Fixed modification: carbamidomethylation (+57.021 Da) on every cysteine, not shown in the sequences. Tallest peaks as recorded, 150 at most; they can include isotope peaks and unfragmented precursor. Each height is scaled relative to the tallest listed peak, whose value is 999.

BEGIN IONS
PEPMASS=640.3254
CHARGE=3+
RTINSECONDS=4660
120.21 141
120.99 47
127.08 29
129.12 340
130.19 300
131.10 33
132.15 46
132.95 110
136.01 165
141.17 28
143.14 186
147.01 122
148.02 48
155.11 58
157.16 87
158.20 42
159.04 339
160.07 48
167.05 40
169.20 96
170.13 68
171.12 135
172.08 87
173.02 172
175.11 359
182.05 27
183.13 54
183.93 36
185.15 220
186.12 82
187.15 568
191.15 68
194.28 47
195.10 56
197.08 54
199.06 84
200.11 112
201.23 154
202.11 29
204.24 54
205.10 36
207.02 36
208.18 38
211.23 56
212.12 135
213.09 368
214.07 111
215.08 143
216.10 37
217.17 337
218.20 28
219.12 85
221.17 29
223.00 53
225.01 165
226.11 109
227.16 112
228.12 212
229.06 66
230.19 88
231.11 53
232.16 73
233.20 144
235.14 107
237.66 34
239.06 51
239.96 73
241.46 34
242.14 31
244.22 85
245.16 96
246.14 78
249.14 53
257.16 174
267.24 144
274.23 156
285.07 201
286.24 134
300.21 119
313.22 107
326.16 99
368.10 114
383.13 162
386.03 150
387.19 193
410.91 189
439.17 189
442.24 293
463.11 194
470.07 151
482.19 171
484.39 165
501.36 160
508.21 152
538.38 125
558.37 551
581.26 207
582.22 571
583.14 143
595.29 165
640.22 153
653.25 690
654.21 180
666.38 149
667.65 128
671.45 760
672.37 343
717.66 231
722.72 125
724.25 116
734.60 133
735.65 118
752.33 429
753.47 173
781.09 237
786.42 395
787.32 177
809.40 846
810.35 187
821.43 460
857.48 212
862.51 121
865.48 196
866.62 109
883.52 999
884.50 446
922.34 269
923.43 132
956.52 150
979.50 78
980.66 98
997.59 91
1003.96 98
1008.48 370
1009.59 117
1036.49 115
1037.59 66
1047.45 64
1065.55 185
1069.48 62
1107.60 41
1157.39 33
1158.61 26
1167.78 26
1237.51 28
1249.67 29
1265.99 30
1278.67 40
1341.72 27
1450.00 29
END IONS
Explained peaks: y1-H2O = 157.16 | y1 = 175.11 | a2 = 187.15 | y3++ = 194.28 | b2-H2O = 197.08 | b2 = 215.08 | y2-NH3 = 257.16 | y2 = 274.23 | y3 = 387.19 | a4 = 439.17 | y8++ = 442.24 | y4 = 501.36 | y5 = 558.37 | b5 = 582.22 | b5 isotope = 583.14 | b6 = 653.25 | b6 isotope = 654.21 | y6 = 671.45 | y6 isotope = 672.37 | b7 = 752.33 | b7 isotope = 753.47 | y7 = 786.42 | y7 isotope = 787.32 | b8 = 809.40 | b8 isotope = 810.35 | y8-H2O = 865.48 | y8-H2O isotope = 866.62 | y8 = 883.52 | y8 isotope = 884.50 | b9 = 922.34 | b9 isotope = 923.43 | y9-H2O = 979.50 | y9 = 997.59 | b10 = 1036.49 | b10 isotope = 1037.59 | y11 = 1167.78 | y12-NH3 = 1249.67
Candidates, best first:
1. DVDHDAVGLNPDLGNLVR 99%
Modifications: none
Chemical formula: C81H131N25O29
Bonds covered: 14 of 17
From protein: AP endonuclease, family protein 2 (MSMEG_6790, A0R760)
Species: Mycolicibacterium smegmatis
Precursor neutral mass: 1917.954 Da

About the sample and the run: The specimen is from Mycolicibacterium smegmatis. Sample details: material: whole cells; medium: Middlebrook 7H9; time: mid-exponential phase (OD600 0.8); genotype: nagA deletion mutant. The peptides result from digestion with trypsin. Mass spectrometer: Orbitrap Fusion. Fragment m/z values are accurate only to about 0.5.